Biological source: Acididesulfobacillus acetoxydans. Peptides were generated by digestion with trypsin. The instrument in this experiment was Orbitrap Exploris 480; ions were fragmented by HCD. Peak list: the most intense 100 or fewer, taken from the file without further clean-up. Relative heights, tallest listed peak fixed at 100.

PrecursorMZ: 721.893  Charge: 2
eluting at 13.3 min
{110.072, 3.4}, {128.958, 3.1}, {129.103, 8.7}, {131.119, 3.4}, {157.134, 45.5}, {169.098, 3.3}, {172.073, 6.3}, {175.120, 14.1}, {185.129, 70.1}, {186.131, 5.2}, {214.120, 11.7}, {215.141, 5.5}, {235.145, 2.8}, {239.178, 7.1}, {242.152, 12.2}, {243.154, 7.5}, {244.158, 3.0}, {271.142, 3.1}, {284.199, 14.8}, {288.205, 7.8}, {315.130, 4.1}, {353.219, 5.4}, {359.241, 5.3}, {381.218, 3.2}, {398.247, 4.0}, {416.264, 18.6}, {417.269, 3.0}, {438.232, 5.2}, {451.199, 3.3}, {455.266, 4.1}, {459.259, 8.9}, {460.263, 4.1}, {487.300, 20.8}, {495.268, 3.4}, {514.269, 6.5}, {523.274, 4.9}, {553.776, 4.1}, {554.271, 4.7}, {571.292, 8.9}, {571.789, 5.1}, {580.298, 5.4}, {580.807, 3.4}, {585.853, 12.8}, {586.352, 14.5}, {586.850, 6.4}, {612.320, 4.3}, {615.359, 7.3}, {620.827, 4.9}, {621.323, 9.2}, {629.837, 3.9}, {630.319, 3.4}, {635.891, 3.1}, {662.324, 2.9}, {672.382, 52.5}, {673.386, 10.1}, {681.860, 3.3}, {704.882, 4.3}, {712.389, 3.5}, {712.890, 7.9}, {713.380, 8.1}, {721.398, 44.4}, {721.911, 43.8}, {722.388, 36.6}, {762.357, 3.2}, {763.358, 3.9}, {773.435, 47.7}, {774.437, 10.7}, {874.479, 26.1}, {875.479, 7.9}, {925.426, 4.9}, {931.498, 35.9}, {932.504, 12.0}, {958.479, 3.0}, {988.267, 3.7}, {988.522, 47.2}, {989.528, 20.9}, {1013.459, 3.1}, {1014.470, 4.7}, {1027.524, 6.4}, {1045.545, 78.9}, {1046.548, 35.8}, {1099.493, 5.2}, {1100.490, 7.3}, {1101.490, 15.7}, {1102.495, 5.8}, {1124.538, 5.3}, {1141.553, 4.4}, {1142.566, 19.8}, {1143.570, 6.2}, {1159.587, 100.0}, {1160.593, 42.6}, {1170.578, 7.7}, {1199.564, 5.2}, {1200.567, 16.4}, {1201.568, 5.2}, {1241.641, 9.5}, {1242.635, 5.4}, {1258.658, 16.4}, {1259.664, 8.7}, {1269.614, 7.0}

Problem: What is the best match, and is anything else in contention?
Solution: ALVNGGGTTGQAGALR - very high

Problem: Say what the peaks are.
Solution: y1 175.120, y2 288.205, y3 359.241, y4 416.264, y5 487.300, y6 615.359, y7 672.382, y8 773.435, y9 874.479, y10 931.498, y11 988.522, y12 1045.545, y12(2+) 523.274, y13 1159.587, y13(2+) 580.298, y14 1258.658, y14(2+) 629.837, b2 185.129, b3 284.199, b4 398.247, b5 455.266, b12 1027.524, y12-H2O(2+) 514.269, y13-NH3 1142.566, y13-H2O(2+) 571.292, y14-NH3 1241.641, y14-H2O(2+) 620.827, y14-NH3(2+) 621.323, b4-NH3 381.218, b5-NH3 438.232, a2 157.134, precursor-H2O(2+) 712.890, precursor-NH3(2+) 713.380, internal NG 172.073, internal VN 214.120, internal GAL 242.152, internal VNG 271.142, b2 iso1 186.131, y4 iso1 417.269, y13-H2O(2+) iso1 571.789, y7 iso1 673.386, y8 iso1 774.437, y9 iso1 875.479, y10 iso1 932.504, y11 iso1 989.528, y12 iso1 1046.548, y13-NH3 iso1 1143.570, y13 iso1 1160.593, y14-NH3 iso1 1242.635, y14 iso1 1259.664

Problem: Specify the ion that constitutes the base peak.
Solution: That's y13 at m/z 1159.587, in other words the last 13 residues (NGGGTTGQAGALR), charge 1+.

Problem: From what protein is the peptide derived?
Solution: Small ribosomal subunit protein uS9 (rpsI, A0A8S0W201), residues 66 to 81.

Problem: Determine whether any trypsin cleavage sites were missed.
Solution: There are none.

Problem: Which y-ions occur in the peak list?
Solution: y1, y2, y3, y4, y5, y6, y7, y8, y9, y10, y11, y12, y13 and y14.